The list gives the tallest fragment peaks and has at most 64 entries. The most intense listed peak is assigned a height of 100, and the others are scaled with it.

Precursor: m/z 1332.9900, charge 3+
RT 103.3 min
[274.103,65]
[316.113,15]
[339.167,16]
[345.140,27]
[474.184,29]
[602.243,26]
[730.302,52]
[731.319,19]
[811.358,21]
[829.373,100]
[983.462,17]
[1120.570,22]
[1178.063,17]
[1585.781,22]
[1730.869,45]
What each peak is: 1730.869 y15; 274.103 b3; 345.140 b4; 474.184 b5; 602.243 b6; 730.302 b7; 829.373 b8; 811.358 b8-18; 316.113 int DAE
Candidate: ASDAEQQVATLTSELVDAPQPDGEEAPSRQQFEAILR [weak]

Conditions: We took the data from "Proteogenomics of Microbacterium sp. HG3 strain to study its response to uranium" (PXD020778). Origin (species): Microbacterium sp. Conditions of this sample: strain: HG3. For digestion, trypsin was used. What were the spectra measured on? Q Exactive HF.